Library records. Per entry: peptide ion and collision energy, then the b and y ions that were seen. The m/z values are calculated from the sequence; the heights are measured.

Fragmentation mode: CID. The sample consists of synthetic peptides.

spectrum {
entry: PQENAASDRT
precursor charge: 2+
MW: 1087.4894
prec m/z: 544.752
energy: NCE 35
MZ  Abundance  Ion
226.119  27  b2
276.167  19  y2
355.161  23  b3
391.194  6  y3
469.204  8  b4
478.226  32  y4
485.223  47  b9^2+
496.226  13  y9^2+
549.263  4  y5
611.278  4  b6
620.300  18  y6
734.343  36  y7
813.337  12  b8
863.385  100  y8
991.444  8  y9
}

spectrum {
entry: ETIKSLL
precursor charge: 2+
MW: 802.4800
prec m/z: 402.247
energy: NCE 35
MZ  Abundance  Ion
132.102  100  y1
245.186  8  y2
280.158  8  b5^2+
287.202  8  y5^2+
332.218  38  y3
344.182  4  b3
460.313  69  y4
472.277  8  b4
573.397  19  y5
672.393  8  b6
}

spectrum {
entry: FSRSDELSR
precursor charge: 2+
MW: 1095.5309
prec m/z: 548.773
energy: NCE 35
MZ  Abundance  Ion
175.119  14  y1
235.108  4  b2
262.151  5  y2
310.156  1  y5^2+
375.235  39  y3
391.209  10  b3
418.201  2  b7^2+
431.723  8  y7^2+
461.717  4  b8^2+
475.239  10  y8^2+
478.241  4  b4
504.278  100  y4
593.268  100  b5
619.305  12  y5
706.337  46  y6
722.310  46  b6
835.394  23  b7
922.427  21  b8
949.470  2  y8
}

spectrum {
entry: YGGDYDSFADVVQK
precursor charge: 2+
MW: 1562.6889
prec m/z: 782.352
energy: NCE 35
MZ  Abundance  Ion
275.171  11  y2
278.114  5  b3
374.240  34  y3
393.140  31  b4
473.308  37  y4
556.204  23  b5
586.285  3  y10^2+
588.335  43  y5
643.799  4  y11^2+
659.372  69  y6
671.231  51  b6
672.309  15  y12^2+
700.820  11  y13^2+
758.263  11  b7
806.441  48  y7
893.473  100  y8
905.331  20  b8
976.368  14  b9
1008.500  90  y9
1091.395  30  b10
1171.563  51  y10
1190.464  24  b11
1286.590  8  y11
1289.532  19  b12
1343.611  7  y12
1400.633  9  y13
1417.591  17  b13
}

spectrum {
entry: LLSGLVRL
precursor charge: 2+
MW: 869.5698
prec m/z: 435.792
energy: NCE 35
MZ  Abundance  Ion
227.175  35  b2
288.203  5  y2
314.207  10  b3
322.708  2  y6^2+
370.245  9  b7^2+
371.229  6  b4
379.250  2  y7^2+
387.271  10  y3
484.313  6  b5
500.355  2  y4
557.377  9  y5
583.381  2  b6
644.409  100  y6
739.482  5  b7
757.493  2  y7
}

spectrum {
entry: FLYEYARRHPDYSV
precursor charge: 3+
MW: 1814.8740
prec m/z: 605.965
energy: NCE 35
MZ  Abundance  Ion
261.160  4  b2
483.209  2  y4
550.783  1  y9^2+
580.261  2  y5
618.817  4  b9^2+
632.315  3  y10^2+
696.836  8  y11^2+
724.857  8  b11^2+
778.368  100  y12^2+
806.389  9  b12^2+
834.910  9  y13^2+
849.905  14  b13^2+
}

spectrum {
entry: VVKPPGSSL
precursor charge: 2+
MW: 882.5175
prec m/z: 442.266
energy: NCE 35
MZ  Abundance  Ion
199.144  25  b2
219.134  1  y2
327.239  2  b3
376.719  3  b8^2+
392.732  1  y8^2+
424.292  4  b4
557.293  13  y6
665.398  2  b7
685.388  100  y7
752.430  1  b8
784.456  4  y8
}